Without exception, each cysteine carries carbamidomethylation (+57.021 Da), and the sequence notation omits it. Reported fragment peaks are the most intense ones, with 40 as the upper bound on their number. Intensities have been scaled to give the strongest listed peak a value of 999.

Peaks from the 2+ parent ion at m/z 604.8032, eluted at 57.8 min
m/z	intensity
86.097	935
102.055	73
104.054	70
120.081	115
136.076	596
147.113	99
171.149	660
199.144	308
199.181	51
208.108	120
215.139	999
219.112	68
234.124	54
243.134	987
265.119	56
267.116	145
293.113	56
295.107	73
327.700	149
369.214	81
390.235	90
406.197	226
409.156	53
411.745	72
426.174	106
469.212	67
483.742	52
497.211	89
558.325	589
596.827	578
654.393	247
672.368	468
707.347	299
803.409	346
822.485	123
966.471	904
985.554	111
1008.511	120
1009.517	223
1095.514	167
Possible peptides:
1. LEYMNPAGSVK (99%)
Modifications: none | Formula: C53H85N13O17S | Calculated mass: 1207.5907 Da | Mass error: +0.9 ppm | Bonds covered: 7 of 10 | From protein: Cysteine synthase (WBGene00098733, A0A2A6B6X3) | Position in protein: 427-437 | Species: Pristionchus pacificus | Order not fixed by the main ion series: P6-A7, G8-V10
What each peak is:
m/z 86.097: imm. L/I
m/z 102.055: imm. E
m/z 104.054: imm. M
m/z 136.076: imm. Y
m/z 147.113: y1+
m/z 215.139: a2+
m/z 243.134: b2+
m/z 265.119: int EY-CO
m/z 293.113: int EY
m/z 390.235: y4+
m/z 406.197: b3+
m/z 409.156: int YMN
m/z 483.742: y9++
m/z 558.325: y6+
m/z 672.368: y7+
m/z 803.409: y8+
m/z 966.471: y9+
m/z 1095.514: y10+

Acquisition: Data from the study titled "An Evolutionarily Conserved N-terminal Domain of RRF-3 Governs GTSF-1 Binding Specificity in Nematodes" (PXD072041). The study covers Caenorhabditis briggsae and Pristionchus pacificus. Conditions of this sample: material: whole animals (gravid adults); genotype: wild type; treatment: IgG control (rabbit IgG); time: adult; extract: immunoprecipitation. Digestion of the proteins employed trypsin. The peptide ions were fragmented by HCD; the mass spectrometer was Q Exactive Plus.